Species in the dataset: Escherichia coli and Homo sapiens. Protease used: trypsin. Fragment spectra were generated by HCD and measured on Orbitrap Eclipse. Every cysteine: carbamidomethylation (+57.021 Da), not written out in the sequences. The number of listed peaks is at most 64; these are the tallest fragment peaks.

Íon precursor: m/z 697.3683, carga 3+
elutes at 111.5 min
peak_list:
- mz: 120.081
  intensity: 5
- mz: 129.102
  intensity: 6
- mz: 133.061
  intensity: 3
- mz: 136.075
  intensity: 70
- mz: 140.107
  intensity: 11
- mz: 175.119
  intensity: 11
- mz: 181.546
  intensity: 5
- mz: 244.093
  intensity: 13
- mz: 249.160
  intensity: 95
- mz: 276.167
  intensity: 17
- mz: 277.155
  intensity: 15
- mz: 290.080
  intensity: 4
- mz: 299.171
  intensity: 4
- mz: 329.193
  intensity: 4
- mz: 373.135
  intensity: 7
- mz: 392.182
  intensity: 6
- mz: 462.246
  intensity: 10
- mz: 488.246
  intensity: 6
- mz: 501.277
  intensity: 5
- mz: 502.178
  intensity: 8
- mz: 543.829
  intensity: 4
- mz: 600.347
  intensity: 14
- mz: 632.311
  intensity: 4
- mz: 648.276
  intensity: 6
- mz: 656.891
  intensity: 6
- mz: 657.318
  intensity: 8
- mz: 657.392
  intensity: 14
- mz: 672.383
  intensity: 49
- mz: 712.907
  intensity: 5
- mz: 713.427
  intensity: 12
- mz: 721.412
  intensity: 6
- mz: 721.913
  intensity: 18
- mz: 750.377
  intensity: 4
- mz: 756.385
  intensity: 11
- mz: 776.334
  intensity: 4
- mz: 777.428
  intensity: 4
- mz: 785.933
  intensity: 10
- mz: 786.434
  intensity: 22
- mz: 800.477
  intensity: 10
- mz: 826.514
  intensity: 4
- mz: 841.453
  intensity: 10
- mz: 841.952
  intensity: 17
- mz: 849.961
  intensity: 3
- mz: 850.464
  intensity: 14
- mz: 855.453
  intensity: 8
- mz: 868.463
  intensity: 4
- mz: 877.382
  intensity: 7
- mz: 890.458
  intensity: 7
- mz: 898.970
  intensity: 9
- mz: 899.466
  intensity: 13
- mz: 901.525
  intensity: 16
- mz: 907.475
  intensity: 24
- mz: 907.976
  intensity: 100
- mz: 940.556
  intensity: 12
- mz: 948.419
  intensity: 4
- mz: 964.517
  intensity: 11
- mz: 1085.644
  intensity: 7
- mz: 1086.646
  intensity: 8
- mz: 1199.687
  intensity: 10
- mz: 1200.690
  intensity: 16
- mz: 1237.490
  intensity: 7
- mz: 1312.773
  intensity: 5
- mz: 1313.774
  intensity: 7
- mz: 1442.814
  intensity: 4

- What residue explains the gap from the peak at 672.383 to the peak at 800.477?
  Between the peaks lies a gap of 128.094, matching lysine (K), for which the residue mass is 128.095.

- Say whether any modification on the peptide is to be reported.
  Yes. To report: propionylation on K9.

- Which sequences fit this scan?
  YIDQEELNK(+56.03)TKPIWTR 90%

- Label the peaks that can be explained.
  imm. Y (136.075), y1 (175.119), DQ internal (244.093), a2 (249.160), y2 (276.167), b2 (277.155), NK(+56.03) internal (299.171), DQE internal (373.135), b3 (392.182), y3 (462.246), DQEE internal (502.178), y9^2 (600.347), y10^2 (656.891), y5 (672.383), y11^2 (721.412), y12^2 (785.933), y6 (800.477), y13-17^2 (841.453), y13-17^2 M+1 (841.952), y13^2 (849.961), b14-18^2 (898.970), b14-18^2 M+1 (899.466), y7 (901.525), y14^2 (907.475), b14^2 (907.976), y8 (1085.644), y8 M+1 (1086.646), y9 (1199.687), y10 (1312.773), y10 M+1 (1313.774)

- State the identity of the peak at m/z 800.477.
  Ion y6 is the peak at m/z 800.477: the last 6 residues (KPIWTR), charge 1+.

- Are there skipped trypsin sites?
  No.